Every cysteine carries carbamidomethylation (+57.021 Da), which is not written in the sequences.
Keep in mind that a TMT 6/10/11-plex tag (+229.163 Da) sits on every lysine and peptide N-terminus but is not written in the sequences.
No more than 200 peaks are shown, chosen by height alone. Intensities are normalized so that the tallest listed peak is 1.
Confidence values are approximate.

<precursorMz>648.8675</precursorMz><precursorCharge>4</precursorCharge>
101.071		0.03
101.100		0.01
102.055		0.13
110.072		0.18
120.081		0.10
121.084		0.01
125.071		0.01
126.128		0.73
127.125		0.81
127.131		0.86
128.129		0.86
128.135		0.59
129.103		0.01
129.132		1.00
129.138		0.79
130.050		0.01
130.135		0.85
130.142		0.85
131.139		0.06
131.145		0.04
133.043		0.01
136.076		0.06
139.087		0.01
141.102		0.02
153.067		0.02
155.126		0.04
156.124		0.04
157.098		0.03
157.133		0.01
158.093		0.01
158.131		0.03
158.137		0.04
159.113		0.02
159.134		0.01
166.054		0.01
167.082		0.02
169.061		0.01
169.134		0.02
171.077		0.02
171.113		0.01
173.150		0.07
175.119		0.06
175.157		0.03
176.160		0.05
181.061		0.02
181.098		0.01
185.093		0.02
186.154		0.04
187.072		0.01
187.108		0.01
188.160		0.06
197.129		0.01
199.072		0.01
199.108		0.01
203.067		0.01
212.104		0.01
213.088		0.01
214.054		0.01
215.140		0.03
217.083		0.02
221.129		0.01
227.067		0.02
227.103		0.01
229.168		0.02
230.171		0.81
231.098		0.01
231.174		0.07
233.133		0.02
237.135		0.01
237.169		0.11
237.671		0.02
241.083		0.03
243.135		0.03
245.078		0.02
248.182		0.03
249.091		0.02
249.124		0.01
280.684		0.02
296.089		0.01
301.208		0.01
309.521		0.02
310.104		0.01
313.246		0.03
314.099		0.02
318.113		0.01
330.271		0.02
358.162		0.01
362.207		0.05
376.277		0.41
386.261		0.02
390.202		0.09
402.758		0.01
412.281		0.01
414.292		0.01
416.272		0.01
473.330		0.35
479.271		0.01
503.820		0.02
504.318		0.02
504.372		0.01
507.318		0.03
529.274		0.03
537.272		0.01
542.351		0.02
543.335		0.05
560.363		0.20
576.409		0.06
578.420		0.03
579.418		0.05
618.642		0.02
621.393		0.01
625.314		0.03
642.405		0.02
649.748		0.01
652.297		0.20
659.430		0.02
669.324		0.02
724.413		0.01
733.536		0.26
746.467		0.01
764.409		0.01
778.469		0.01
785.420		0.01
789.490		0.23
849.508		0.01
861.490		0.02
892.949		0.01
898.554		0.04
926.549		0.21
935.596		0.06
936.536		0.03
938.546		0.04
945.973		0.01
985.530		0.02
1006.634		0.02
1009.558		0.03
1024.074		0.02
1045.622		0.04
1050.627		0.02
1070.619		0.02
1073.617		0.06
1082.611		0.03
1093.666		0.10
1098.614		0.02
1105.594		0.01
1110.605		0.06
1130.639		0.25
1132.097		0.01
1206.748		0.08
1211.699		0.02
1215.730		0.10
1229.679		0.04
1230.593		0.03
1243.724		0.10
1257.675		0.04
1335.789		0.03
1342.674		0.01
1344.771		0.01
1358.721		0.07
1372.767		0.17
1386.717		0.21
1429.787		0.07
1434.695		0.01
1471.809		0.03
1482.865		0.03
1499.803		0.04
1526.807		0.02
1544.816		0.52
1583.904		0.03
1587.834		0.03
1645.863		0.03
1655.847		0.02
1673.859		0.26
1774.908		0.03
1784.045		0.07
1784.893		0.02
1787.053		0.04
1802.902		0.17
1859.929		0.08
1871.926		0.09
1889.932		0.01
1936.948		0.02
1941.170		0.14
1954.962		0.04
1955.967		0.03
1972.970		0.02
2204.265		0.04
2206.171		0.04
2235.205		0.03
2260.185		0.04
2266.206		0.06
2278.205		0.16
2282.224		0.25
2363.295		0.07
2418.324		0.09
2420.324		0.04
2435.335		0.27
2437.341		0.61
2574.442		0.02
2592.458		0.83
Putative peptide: CFDKTFEISASDKK
Assignment confidence: 99%
Calculated monoisotopic mass: 2591.4441 Da; Error: -1.2 ppm; Bonds covered: 12 of 13; Protein: Switch-associated protein 70 (SWAP70, Q9UH65); Organism: Homo sapiens; Precursor neutral mass: 2591.441 Da; Residues whose order the peaks leave open: S11-D12
Ions assigned: imm E at 102.06, imm F at 120.08, imm F iso1 at 121.08, tag reporter at 126.13, tag reporter at 127.13, tag reporter at 127.13, tag reporter at 128.13, tag reporter at 128.14, tag reporter at 129.13, tag reporter at 129.14, tag reporter at 130.14, tag reporter at 130.14, tag reporter at 131.14, tag reporter at 131.15, imm C(cam) at 133.04, tag ion at 230.17, tag ion iso1 at 231.17, a(1) at 362.21, y(1) at 376.28, b(1) at 390.20, y(3)-NH3(2+) at 416.27, y(5)(2+) at 503.82, y(5)(2+) iso1 at 504.32, b(2) at 537.27, b(3) at 652.30, y(2) at 733.54, y(4) at 935.60, y(5) at 1006.63, b(4) at 1009.56, a(5) at 1082.61, y(6) at 1093.67, b(5) at 1110.61, y(7) at 1206.75, a(6) at 1229.68, b(6) at 1257.68, y(8) at 1335.79, a(7) at 1358.72, b(7) at 1386.72, a(8) at 1471.81, y(9) at 1482.87, b(8) at 1499.80, y(10) at 1583.90, b(12) at 1859.93, y(11) at 1941.17, parent at 2592.46

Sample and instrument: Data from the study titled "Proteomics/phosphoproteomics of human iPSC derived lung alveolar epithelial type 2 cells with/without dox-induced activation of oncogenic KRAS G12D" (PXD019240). Biological source: Homo sapiens. Experimental condition: strain: iPSC line with NKX2-1 GFP and SFTPC tdTomato reporters; material: iPSC-derived alveolar epithelial type 2 cells; genotype: doxycycline-inducible KRAS G12D in AAVS1; extract: whole proteome; tmt mix: doxycycline vs vehicle. The peptides result from digestion with trypsin. Acquired on Q Exactive HF-X. Fragment peaks have been charge-reduced to 1+ wherever their charge could be determined.